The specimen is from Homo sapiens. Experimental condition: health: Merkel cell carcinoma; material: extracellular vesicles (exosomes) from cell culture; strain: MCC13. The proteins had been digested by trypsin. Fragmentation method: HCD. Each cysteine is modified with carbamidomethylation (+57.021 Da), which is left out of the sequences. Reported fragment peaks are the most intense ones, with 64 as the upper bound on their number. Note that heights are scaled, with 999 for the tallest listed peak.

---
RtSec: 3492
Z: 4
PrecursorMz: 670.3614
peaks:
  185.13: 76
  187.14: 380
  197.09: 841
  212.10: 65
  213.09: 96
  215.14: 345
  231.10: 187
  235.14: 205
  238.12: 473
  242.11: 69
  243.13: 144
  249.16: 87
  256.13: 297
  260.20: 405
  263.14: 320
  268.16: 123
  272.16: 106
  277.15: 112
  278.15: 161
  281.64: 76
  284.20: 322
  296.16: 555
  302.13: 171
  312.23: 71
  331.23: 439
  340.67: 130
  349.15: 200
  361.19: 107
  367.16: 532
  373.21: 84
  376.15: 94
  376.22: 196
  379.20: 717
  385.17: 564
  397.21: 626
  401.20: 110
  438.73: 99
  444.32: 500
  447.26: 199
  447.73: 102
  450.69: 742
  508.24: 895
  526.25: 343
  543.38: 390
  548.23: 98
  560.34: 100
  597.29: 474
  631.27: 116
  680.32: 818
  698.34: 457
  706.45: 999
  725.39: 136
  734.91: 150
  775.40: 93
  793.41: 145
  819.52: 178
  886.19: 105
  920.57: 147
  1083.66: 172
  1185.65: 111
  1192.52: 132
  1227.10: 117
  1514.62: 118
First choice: (ac)-PGVTEATITGLEPGTEYTIYVIALK
Confidence in the match: confident
Alternatives: none
PTMs: acetylation on the N-terminus
Molecular formula: C123H196N26O40
Calculated mass: 2677.4102 Da
Precursor error: +2.3 ppm
Explained intensity: 81%
Bonds covered: 14 of 24
Organism: Homo sapiens
Observed mass: 2677.416 Da
Matched peaks: {"706.45": "y6", "508.24": "b5-H2O", "197.09": "b2", "680.32": "b7-H2O", "379.20": "b4-H2O", "397.21": "b4", "385.17": "internal-EPGT", "296.16": "b3", "444.32": "y4", "597.29": "b6", "238.12": "internal-PGT-H2O", "698.34": "b7", "331.23": "y3", "260.20": "y2", "543.38": "y5", "187.14": "internal-TI-CO", "215.14": "internal-TI", "526.25": "b5", "284.20": "internal-VIA", "263.14": "internal-YV", "256.13": "internal-PGT", "235.14": "internal-YV-CO", "447.26": "internal-YVIA", "376.22": "internal-IYV", "231.10": "internal-TE", "819.52": "y7", "1083.66": "y9", "302.13": "internal-TEA", "278.15": "b3-H2O", "920.57": "y8", "793.41": "b8-H2O", "243.13": "internal-LE", "725.39": "y13-H2O++", "268.16": "a3", "277.15": "internal-IY", "401.20": "internal-VTEA", "272.16": "internal-ITG", "548.23": "internal-PGTEY", "213.09": "internal-TE-H2O", "249.16": "internal-IY-CO", "373.21": "internal-TITG", "185.13": "internal-IA"}